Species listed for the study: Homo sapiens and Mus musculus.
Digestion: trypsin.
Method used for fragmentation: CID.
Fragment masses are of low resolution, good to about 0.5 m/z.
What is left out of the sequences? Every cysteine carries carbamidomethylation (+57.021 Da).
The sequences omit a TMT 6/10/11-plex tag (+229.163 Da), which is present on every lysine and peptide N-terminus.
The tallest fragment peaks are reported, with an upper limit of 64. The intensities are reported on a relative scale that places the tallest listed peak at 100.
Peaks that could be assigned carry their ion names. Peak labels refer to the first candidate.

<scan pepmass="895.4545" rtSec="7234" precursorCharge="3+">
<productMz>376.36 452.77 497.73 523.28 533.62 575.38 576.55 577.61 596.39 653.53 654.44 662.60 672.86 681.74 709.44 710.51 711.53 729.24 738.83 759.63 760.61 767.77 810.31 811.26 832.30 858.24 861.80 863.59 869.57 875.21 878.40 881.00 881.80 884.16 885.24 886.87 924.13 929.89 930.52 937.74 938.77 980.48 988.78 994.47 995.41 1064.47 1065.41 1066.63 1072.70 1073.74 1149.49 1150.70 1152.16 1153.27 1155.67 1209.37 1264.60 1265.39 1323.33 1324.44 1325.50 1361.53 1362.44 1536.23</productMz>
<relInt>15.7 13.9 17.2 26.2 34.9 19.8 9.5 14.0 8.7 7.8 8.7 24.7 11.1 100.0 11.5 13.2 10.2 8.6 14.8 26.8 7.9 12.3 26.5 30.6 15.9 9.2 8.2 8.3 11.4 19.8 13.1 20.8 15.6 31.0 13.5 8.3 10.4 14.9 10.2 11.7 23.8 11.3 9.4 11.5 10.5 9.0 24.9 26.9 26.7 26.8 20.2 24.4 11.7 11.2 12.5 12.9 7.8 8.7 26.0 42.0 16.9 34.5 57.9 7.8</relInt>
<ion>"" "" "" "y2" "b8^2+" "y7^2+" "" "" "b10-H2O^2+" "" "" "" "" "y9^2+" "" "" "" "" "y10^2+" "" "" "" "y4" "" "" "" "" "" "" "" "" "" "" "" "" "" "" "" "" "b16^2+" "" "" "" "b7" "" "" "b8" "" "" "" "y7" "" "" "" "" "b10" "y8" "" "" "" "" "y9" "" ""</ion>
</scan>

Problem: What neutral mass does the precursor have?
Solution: Taking the proton mass 1.00728 off the m/z and then multiplying by 3 gives 2683.342 Da.

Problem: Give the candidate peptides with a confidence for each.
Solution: TATM[+15.9949]LCAASGNPDPEITWFK - almost certain, 99%

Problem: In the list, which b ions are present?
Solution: b7, b8, b10 and b16.